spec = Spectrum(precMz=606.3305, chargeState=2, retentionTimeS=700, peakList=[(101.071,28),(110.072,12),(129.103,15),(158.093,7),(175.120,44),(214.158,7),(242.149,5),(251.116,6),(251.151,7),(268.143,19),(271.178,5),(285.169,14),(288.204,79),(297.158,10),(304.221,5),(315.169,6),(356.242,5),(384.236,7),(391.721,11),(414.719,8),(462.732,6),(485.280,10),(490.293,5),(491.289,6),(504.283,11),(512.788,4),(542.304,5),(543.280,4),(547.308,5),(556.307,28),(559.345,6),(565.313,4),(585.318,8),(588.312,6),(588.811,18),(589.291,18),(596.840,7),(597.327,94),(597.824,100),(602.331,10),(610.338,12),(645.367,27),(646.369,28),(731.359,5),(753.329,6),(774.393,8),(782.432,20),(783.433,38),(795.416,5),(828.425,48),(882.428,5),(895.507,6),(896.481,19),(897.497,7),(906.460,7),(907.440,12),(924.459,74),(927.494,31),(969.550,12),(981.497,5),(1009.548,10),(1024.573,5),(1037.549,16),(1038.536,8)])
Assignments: y1 +R 175.120, y2 +I 288.204, y5 +NAE 602.331, y7 +PE 828.425, y7++ 414.719, y8 +V 927.494, y9++ +R 542.304, b2 +QR 285.169, b3 +V 384.236, b5 +PE 610.338, b7 +NA 795.416, b8 +E 924.459, b8++ 462.732, b9 +I 1037.549, y1-NH3 158.093, y2-NH3 271.178, b2-NH3 268.143, b5-NH3++ 297.158, b8-H2O 906.460, b8-NH3 907.440, a1 101.071, a3 356.242, a9 1009.548, prec-H2O++ 597.327, prec-NH3++ 597.824
Ranking: {"QRVPENAEIR": "99%"}
Chemical formula: C50H86N18O17
Precursor error: +3.8 ppm
Share of listed intensity explained: 62%
Bonds covered: 7 of 9
Protein match: Peptidase M48 (C3Y92_07035, A0A4P6HPC3)
Position in protein: 406-415
Further peaks fit a co-eluting peptide: VSQLHSQALAR [z=2] - b3 315.169, b5 565.313, y6 645.367, y7 782.432

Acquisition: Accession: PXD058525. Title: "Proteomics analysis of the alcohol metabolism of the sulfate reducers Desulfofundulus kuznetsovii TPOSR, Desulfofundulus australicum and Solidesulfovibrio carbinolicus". Label-free proteomics of sulfate-reducing bacteria grown on different alcohols as electron donors, with lactate as a non-alcohol control, to identify the alcohol dehydrogenases and aldehyde oxidoreductases used. Desulfofundulus kuznetsovii TPOSR was grown on methanol, ethanol, propanediols, butanol, pentanol and heptanol, with and without cobalt and vitamin B12. Desulfofundulus australicum and Solidesulfovibrio carbinolicus were grown on methanol, ethanol and lactate, in biological triplicates. Sample details: material: cells; genotype: wild type; treatment: electron donor: methanol; dose: 20 mM; medium: sulfate basal medium with cobalt and vitamin B12; time: mid-exponential phase. The proteins underwent trypsin digestion. The measurements used Orbitrap Exploris 480 as the mass spectrometer and HCD for fragmentation.